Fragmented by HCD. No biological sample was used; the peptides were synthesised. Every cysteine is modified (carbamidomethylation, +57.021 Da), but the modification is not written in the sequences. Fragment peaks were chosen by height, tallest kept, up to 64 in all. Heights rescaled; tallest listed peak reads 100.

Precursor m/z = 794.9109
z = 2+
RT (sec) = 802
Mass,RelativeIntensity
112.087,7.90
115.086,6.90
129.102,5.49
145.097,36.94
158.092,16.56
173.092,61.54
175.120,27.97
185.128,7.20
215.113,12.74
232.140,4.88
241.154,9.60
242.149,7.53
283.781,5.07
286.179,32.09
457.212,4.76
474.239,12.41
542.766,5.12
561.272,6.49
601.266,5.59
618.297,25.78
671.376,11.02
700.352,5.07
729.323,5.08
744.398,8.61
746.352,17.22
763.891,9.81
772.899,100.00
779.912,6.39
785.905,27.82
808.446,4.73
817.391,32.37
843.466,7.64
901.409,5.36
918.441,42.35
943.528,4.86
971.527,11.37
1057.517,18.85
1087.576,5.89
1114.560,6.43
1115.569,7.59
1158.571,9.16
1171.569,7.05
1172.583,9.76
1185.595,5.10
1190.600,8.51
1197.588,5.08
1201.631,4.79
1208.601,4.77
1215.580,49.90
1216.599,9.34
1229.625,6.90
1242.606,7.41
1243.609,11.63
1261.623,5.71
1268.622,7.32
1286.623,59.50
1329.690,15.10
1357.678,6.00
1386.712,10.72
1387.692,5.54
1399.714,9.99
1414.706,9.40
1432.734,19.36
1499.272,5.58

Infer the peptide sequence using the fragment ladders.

The 2+ precursor ion, m/z 794.9109, has neutral mass 1587.807 Da.

y series, C-terminal end first, starting from the mass of water plus a proton (19.018):
y1 175.120: +156.102 = R
y2 232.140: +57.020 = G
y ion 474.239: +242.099 = a gap, perhaps N + Q
y ion 561.272: +87.033 = S
y ion 618.297: +57.025 = G
y ion 746.352: +128.055 = Q
y ion 817.391: +71.039 = A
y ion 918.441: +101.050 = T
How far from the last y ion to MH+? 670.37 = residues not identified by this step

Starting from a proton (1.007), the b series reads from the N-terminus:
b2 173.092: +172.085 = a gap, perhaps A + T
b3 286.179: +113.087 = L/I
b ion 671.376: +385.197 = residues not identified by this step
b ion 843.466: +172.090 = a gap, perhaps A + T
b ion 971.527: +128.061 = Q
b ion 1115.569: +144.042 = a gap, perhaps G + S
b ion 1172.583: +57.014 = G
b ion 1286.623: +114.040 = tentatively N, or G + G
b ion 1357.678: +71.055 = A
b ion 1414.706: +57.028 = G
What remains between the final b ion and the whole peptide (MH+, less water)? 156.10 = R

The steps fix (172.085 Da)L(385.197 Da)TAQGSG(114.040 Da)AGR, where a mass stands for residues that they leave open. Mass does not tell L from I, so L stands for either.

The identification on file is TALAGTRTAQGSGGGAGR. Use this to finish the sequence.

172.085: TA, 172.085 by calculation
385.197: AGTR, 385.207 by calculation
114.040: GG, 114.043 by calculation
Total: 1587.808 Da calculated, 1587.807 Da from the precursor.

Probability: 0.99
Peak assignments:
ion	m/z
y1 +R	175.120
y2 +G	232.140
y6	474.239
y7 +S	561.272
y8 +G	618.297
y9 +Q	746.352
y10 +A	817.391
y11 +T	918.441
y17 2+	744.398
b2 +TA	173.092
b3 +L	286.179
b7	671.376
b9 +TA	843.466
b10 +Q	971.527
b12 +GS	1115.569
b13 +G	1172.583
b14 +G	1229.625
b15 +G	1286.623
b16 +A	1357.678
b17 +G	1414.706
y1-NH3	158.092
y2-NH3	215.113
y6-NH3	457.212
y8-NH3	601.266
y9-NH3	729.323
y11-NH3	901.409
y12-NH3	1057.517
y13-NH3	1158.571
y14-NH3	1215.580
y16-NH3	1399.714
y16-NH3 2+	700.352
b15-H2O	1268.622
a2	145.097
a10	943.528
a14	1201.631
a16	1329.690
a17	1386.712
precursor-H2O 2+	785.905
internal AL	185.128
internal LAG	242.149
imm. R-NH3	112.087